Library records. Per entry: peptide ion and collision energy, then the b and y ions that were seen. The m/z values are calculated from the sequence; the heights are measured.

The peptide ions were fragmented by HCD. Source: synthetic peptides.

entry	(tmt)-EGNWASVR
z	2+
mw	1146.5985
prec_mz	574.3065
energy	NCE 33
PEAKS
175.119 / 100 y1
274.187 / 7 y2
359.213 / 21 b1
361.219 / 5 y3
416.234 / 3 b2
432.257 / 5 y4
530.277 / 14 b3
618.336 / 2 y5
716.357 / 10 b4
732.379 / 1 y6
787.394 / 12 b5
789.400 / 11 y7
874.426 / 12 b6

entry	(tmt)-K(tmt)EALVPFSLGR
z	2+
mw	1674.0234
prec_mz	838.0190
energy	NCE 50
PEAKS
175.119 / 62 y1
232.140 / 19 y2
345.224 / 11 y3
432.257 / 10 y4
500.334 / 14 b5++
579.325 / 2 y5
587.428 / 39 b1
676.378 / 30 y6
716.471 / 100 b2
775.446 / 6 y7
787.508 / 68 b3
888.530 / 2 y8
900.592 / 33 b4
959.567 / 9 y9
999.660 / 6 b5
1088.610 / 2 y10

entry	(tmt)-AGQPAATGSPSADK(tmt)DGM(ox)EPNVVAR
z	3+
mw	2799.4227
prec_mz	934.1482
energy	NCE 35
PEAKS
175.119 / 27 y1
246.156 / 8 y2
301.207 / 26 b1
328.198 / 4 y6++
345.224 / 7 y3
358.229 / 27 b2
444.293 / 5 y4
486.287 / 100 b3
583.340 / 2 b4
654.377 / 25 b5
655.389 / 64 y6
725.414 / 24 b6
730.890 / 13 y11++
784.431 / 9 y7
788.404 / 2 y12++
826.462 / 13 b7
849.465 / 8 b14++
883.484 / 11 b8
906.978 / 41 b15++
915.964 / 2 y15++
931.467 / 1 y8
935.489 / 4 b16++
970.516 / 25 b9
987.991 / 2 y17++
988.488 / 22 y9
1073.528 / 5 b18++
1074.034 / 5 y19++
1103.515 / 2 y10
1154.600 / 4 b11
1158.079 / 7 y21++
1179.076 / 1 b20++
1225.637 / 4 b12
1313.663 / 4 b23++
1340.664 / 22 b13
1460.773 / 2 y11

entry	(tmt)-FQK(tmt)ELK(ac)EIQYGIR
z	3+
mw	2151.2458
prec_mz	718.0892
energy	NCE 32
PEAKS
175.119 / 50 y1
288.203 / 6 y2
345.224 / 9 y3
377.239 / 18 b1
431.781 / 14 b3++
496.302 / 60 b4++
505.297 / 9 b2
508.288 / 12 y4
552.845 / 37 b5++
636.346 / 17 y5
637.897 / 48 b6++
702.419 / 100 b7++
749.430 / 29 y6
758.961 / 46 b8++
822.990 / 56 b9++
878.473 / 26 y7
888.514 / 25 y12++
904.522 / 13 b10++
933.032 / 32 b11++
989.574 / 20 b12++
991.598 / 9 b4
1048.579 / 19 y8
1161.663 / 13 y9
1290.705 / 5 y10

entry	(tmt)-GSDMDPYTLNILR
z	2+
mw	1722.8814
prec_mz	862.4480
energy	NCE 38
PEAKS
175.119 / 36 y1
287.192 / 8 b1
288.203 / 7 y2
374.224 / 6 b2
401.287 / 4 y3
489.251 / 50 b3
515.330 / 4 y4
620.291 / 10 b4
628.414 / 4 y5
735.318 / 100 b5
832.371 / 3 b6
989.578 / 90 y8
995.434 / 6 b7
1096.482 / 3 b8
1104.605 / 2 y9
1209.566 / 1 b9
1235.645 / 5 y10
1323.609 / 3 b10
1437.704 / 1 y12